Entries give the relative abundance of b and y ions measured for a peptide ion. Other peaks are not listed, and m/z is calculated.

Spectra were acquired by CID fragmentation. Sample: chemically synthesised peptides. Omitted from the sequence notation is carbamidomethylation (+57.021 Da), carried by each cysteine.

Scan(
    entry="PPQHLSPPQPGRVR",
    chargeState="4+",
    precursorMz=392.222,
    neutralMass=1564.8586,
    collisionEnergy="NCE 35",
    moz=[453.767,330.677,490.276,302.847,497.283,460.230,405.241,287.161,379.203,553.825,331.858,622.355,431.567,230.619,487.310,660.346,415.239,323.171,584.363,573.314,292.685,175.119,540.285,464.590,427.730,274.187,244.159,430.288,195.113,195.459,238.145,270.496,686.384,712.421,809.474,696.381,757.399,906.527,144.101,163.108],
    intensity=[100,68,59,55,49,42,21,18,17,14,10,10,10,7,6,6,5,5,4,4,4,3,3,3,2,1,1,1,1,1,1,1,1,1,1,1,1,1,1,1],
    assignment=["y8^2","b6^2","y13^3","y8^3","y9^2","b4","y7^2","b5^2","b7^2","y10^2","y9^3","y11^2","b12^3","b4^2","y4","b6","y11^3","b3","y5","b5","y5^2","y1","b10^2","b13^3","b8^2","y2","y4^2","y3","b2","y5^3","y6^3","y7^3","y12^2","y6","y7","b13^2","b7","y8","y3^3","y4^3"]
)

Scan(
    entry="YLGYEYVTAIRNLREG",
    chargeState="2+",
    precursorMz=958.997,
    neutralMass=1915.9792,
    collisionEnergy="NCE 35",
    moz=[856.960,857.495,646.359,820.923,588.310,1329.684,928.532,877.465,744.411,792.412,1029.580,474.267,710.881,1443.727,626.282,334.176,888.414,789.345,1420.754,361.183,1556.811,515.294,564.828,1060.499,1128.648,1291.712,497.239,277.155,722.367,464.770,1173.583,989.461,1640.839,778.909,665.346,1583.818],
    intensity=[100,100,72,66,29,19,18,18,15,13,11,11,9,8,8,8,7,7,6,6,6,6,6,6,5,4,4,3,2,2,2,2,2,1,1,1],
    assignment=["b14^2","y7","y11^2","y14^2","y5","b11","y8","y15^2","y6","y13^2","y9","y4","y12^2","b12","b5","b3","b7","b6","y12","y3","b13","y9^2","y10^2","b9","y10","y11","b4","b2","b12^2","y8^2","b10","b8","y14","b13^2","b11^2","y13"]
)

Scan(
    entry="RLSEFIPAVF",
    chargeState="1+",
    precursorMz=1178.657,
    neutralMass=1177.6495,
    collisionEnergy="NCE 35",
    moz=[1013.578,914.509,746.420,486.267,633.336,433.245,357.224,843.472,546.329,693.397,1022.556],
    intensity=[100,48,45,41,29,12,4,3,3,1,1],
    assignment=["b9","b8","b6","b4","b5","y4","b3","b7","y5","y6","y9"]
)

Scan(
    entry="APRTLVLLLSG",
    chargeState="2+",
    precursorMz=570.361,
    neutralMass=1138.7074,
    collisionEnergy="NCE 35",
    moz=[489.329,532.845,432.787,864.567,751.482,977.651,276.155,389.239,539.330,638.398,534.842,502.324,376.245,426.246,325.198,163.071,601.392,486.316,270.169,815.524,971.625,714.476,169.097,1068.678],
    intensity=[100,80,44,35,15,10,7,5,5,4,3,3,2,1,1,1,1,1,1,1,1,1,1,1],
    assignment=["b9^2","b10^2","b8^2","b8","b7","b9","y3","y4","b5","b6","y10^2","y5","b7^2","b4","b3","y2","y6","y9^2","b5^2","y8","y9","y7","b2","y10"]
)

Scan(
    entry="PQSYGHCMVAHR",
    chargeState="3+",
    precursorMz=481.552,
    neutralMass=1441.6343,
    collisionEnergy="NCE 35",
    moz=[609.269,613.324,415.666,476.214,387.181,226.119,383.215,673.298,670.294,175.119,565.753,566.239,773.355,335.651,455.710,530.721,533.235,634.769,313.151,312.178,830.325,1131.471,910.413,307.166,1060.434,961.365,192.111,967.435],
    intensity=[100,46,45,37,32,24,23,21,18,16,16,16,16,14,11,10,10,8,6,6,2,1,1,1,1,1,1,1],
    assignment=["y10^2","y5","b7^2","b4","y6^2","b2","y3","y11^2","b6","y1","y9^2","b10^2","y6","b6^2","y7^2","b9^2","b5","b11^2","b3","y2","b7","b10","y7","y5^2","b9","b8","y3^2","y8"]
)

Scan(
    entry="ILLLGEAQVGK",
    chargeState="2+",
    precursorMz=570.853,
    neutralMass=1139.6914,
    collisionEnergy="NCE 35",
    moz=[688.362,914.531,801.446,340.259,227.175,453.344,457.769,937.572,631.341,502.298,838.503,431.261,303.203,710.445,510.365,204.134,639.408,514.311,994.593,1027.615,401.227,344.685,251.653,316.174],
    intensity=[100,60,46,41,31,26,24,14,11,9,7,7,7,6,6,5,5,3,3,2,1,1,1,1],
    assignment=["y7","y9","y8","b3","b2","b4","y9^2","b9","y6","y5","b8","y4","y3","b7","b5","y2","b6","y10^2","b10","y10","y8^2","y7^2","y5^2","y6^2"]
)